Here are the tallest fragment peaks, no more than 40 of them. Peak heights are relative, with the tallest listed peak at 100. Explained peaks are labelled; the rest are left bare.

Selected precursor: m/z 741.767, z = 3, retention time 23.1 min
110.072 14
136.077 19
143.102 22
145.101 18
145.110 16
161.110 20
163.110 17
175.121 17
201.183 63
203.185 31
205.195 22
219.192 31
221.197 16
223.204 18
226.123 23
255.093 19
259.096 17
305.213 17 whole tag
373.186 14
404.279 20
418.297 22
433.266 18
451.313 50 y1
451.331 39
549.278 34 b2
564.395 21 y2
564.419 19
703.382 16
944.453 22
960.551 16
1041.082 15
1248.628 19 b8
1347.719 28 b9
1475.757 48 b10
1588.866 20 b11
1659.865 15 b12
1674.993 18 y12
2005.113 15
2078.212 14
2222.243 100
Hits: {"(itraq8)-EDITREEAVQLALK(itraq8)": 0.99}
Modified residues: an iTRAQ 8-plex tag on the N-terminus and an iTRAQ 8-plex tag on K14
Molecular formula: C83[13C]14H167N25[15N]2O31
Calculated mass: 2222.2732 Da
Cleavages seen: 7 of 13
Source protein: Proteasome subunit alpha type (Ahy_B04g071125, A0A444ZK37)
Stretches of unproven order: E1-D2, I3-A8

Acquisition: The sample derives from Arachis hypogaea. Conditions of this sample: run type: fraction series; material: shell; extract: high-pH reversed-phase peptide fraction; itraq channels: mixed treatment conditions. Proteins were subjected to digestion with trypsin. For these measurements the instrument was TripleTOF 5600.